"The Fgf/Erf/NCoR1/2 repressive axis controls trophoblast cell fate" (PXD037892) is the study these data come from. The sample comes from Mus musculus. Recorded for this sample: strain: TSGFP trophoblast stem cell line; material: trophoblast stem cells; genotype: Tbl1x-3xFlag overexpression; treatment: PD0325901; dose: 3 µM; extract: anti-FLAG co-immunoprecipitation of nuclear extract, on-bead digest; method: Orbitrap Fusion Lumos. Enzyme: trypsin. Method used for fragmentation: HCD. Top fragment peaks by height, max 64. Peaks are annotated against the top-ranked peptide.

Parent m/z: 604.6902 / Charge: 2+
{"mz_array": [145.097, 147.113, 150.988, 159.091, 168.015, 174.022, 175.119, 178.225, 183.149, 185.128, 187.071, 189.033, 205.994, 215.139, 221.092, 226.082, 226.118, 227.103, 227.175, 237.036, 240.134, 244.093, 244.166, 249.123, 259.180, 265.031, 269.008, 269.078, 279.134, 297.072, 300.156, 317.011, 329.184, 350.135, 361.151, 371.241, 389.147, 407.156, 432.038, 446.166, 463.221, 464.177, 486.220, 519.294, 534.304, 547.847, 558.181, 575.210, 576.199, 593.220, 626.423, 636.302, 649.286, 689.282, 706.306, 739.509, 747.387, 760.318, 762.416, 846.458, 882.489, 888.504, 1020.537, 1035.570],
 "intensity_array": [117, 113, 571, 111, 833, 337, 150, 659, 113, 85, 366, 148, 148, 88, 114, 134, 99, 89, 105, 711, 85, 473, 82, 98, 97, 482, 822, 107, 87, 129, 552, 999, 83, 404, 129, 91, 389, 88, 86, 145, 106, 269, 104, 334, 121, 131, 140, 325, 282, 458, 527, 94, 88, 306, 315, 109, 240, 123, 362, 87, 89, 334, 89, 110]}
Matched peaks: y2 317.011, y1 168.015, int GEL 300.156, b2 244.093, b5 593.220, int YGE 350.135, b3-H2O 389.147, b5-H2O 575.210, b6 706.306, b6-NH3 689.282, b5-NH3 576.199, b4 464.177, b4-H2O 446.166, b2-H2O 226.082, b7-NH3 760.318, int YGEL 463.221, b3 407.156, y3 432.038
Best match: ENYGELADC[+45.9877]C[+45.9877]
Confidence: very high
Mods: methylthio (MMTS) blocking on C9 and methylthio (MMTS) blocking on C10
Calculated monoisotopic mass: 1207.3654 Da
Precursor mass error: +0.4 ppm
Share of listed intensity explained: 40%
Cleavages seen: 8 of 9
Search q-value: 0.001
Protein: Albumin (Alb, P07724)
Protein positions: 106-115
Measured neutral mass: 1207.366 Da
Residues the ladder does not order: E1-N2